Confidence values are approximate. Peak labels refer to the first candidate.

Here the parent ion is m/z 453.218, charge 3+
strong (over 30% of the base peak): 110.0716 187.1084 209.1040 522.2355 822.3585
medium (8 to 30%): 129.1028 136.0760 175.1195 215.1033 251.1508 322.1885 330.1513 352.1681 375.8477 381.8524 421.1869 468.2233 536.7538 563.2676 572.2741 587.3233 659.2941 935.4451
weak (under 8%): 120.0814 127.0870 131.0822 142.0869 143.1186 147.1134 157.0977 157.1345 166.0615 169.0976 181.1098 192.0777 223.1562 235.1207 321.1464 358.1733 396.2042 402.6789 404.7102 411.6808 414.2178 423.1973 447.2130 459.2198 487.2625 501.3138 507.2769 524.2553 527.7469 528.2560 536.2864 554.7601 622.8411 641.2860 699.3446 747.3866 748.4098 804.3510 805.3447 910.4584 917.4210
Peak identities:
immonium H: 110.0716
immonium Y: 136.0760
y1: 175.1195
internal AH-CO: 181.1098
a2: 187.1084
internal AH: 209.1040
b2: 215.1033
internal HL-CO: 223.1562
internal HL: 251.1508
y5-H2O^2: 321.1464
internal AHL: 322.1885
y5^2: 330.1513
y8^3: 358.1733
y9^3: 381.8524
y6-H2O^2: 402.6789
y6^2: 411.6808
internal HLY: 414.2178
y3: 421.1869
b4: 423.1973
parent-H2O^3: 447.2130
y7-H2O^2: 459.2198
y7^2: 468.2233
y4: 522.2355
y8-H2O^2: 527.7469
b5: 536.2864
y8^2: 536.7538
y9-H2O^2: 563.2676
y9^2: 572.2741
y5-H2O: 641.2860
y5: 659.2941
b6: 699.3446
y6-H2O: 804.3510
y6: 822.3585
y7: 935.4451
Sequence: DVAHLYHTMDR - almost certain
Elemental formula: C58H88N18O18S
Matched intensity: 77%
Cleavages seen: 8 of 10
Organism: Nitratidesulfovibrio vulgaris
Precursor neutral mass: 1356.632 Da

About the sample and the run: Organisms in this study: Nitratidesulfovibrio vulgaris str. Hildenborough and Methanococcus maripaludis S2. The sample: material: whole cells; medium: CCMA medium, anaerobic, 37 °C; time: stationary phase. Proteins were digested with trypsin. The measurements used Orbitrap Exploris 480 as the mass spectrometer and HCD for fragmentation.